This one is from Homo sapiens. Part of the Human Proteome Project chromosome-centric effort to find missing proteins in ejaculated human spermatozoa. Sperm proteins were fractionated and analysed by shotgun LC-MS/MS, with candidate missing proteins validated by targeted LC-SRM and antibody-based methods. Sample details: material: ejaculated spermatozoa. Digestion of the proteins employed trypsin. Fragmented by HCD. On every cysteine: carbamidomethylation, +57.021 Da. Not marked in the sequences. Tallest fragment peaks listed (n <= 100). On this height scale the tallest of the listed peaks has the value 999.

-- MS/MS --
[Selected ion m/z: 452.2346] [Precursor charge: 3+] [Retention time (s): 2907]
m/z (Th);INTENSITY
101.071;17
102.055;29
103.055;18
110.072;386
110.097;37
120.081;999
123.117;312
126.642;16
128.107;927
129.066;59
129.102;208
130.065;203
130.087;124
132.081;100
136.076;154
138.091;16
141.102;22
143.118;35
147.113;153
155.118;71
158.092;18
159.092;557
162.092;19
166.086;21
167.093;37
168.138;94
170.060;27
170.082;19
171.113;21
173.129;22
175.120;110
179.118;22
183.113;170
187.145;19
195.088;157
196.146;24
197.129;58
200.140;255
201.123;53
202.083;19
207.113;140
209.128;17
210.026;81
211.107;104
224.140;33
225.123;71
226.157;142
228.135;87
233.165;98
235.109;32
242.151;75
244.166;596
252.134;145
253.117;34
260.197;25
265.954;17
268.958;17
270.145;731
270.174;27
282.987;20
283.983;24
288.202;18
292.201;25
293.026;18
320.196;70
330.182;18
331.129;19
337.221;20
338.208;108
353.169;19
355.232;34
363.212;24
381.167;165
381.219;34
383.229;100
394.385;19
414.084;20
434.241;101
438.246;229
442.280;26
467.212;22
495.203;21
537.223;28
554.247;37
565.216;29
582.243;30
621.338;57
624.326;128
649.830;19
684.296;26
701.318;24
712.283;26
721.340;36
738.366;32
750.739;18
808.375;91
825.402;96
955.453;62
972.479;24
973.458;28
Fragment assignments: 110.072 Imm-H, 120.081 Imm-F, 128.107 a1, 129.102 y1-H2O, 130.087 y1-NH3, 147.113 y1, 159.092 Imm-W, 167.093 int(GH-CO), 195.088 int(GH), 200.140 int(NI-CO), 202.083 int(SN), 207.113 int(FS-CO), 226.157 y2-H2O, 228.135 int(NI), 235.109 int(FS), 242.151 a2, 244.166 y2, 252.134 b2-H2O, 253.117 b2-NH3, 270.145 b2, 355.232 a3, 363.212 y3-H2O, 381.167 int(WGH), 383.229 b3, 438.246 y4, 624.326 y5, 721.340 y6-NH3, 738.366 y6, 808.375 y7-NH3, 825.402 y7
Hits:
#1 [+42.0106]-LNIFSNWGHPK [secure, 99%]
PTMs: acetylation on the N-terminus
Molecular formula: C64H91N17O16
Precursor error: -0.7 ppm
Share of listed intensity explained: 67%
Bonds covered: 8 of 10
Protein match: SUN domain-containing protein 3 (SUN3, Q8TAQ9)
Protein positions: 330-340
Species: Homo sapiens
Neutral mass: 1353.682 Da